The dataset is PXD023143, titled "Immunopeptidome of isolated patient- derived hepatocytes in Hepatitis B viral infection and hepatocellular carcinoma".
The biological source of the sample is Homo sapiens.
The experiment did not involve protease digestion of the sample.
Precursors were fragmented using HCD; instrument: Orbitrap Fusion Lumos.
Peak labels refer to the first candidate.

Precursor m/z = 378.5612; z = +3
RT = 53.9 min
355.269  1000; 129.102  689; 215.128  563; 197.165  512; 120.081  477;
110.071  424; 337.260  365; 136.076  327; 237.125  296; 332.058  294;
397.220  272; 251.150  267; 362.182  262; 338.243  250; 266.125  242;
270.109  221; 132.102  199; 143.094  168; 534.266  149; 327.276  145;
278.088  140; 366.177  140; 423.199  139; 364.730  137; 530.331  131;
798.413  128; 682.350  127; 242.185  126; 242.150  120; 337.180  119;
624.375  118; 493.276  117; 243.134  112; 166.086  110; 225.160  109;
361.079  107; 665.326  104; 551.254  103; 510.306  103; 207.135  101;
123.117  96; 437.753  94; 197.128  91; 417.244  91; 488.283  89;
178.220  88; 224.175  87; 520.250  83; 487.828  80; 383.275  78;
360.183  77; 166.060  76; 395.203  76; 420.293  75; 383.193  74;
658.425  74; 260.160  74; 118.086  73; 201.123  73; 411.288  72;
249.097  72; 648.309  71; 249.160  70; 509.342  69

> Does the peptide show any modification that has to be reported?
No reportable modification.

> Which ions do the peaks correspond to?
132.102 y(1) +I, 260.160 y(2) +Q, 397.220 y(3) +H, 510.306 y(4) +I, 682.350 y(6) +GD, 242.185 b(2) +KL, 355.269 b(3) +L, 509.342 b(5) +PG, 624.375 b(6) +D, 242.150 y(2)-H2O, 243.134 y(2)-NH3, 493.276 y(4)-NH3, 665.326 y(6)-NH3, 224.175 b(2)-H2O, 225.160 b(2)-NH3, 337.260 b(3)-H2O, 338.243 b(3)-NH3, 327.276 a(3), 270.109 internal-PGD, 366.177 internal-DIH, 383.193 internal-LPGD, 423.199 internal-GDIH, 520.250 internal-PGDIH, 648.309 internal-PGDIHQ, 110.071 Imm-H

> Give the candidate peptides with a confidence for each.
KLLPGDIHQI
Estimated confidence: 99%

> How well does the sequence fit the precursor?
Calculation gives m/z 378.5608, hence an error of +1.2 ppm.

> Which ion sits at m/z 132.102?
m/z 132.102 is identified as y(1), representing the last residue (I), charge 1+.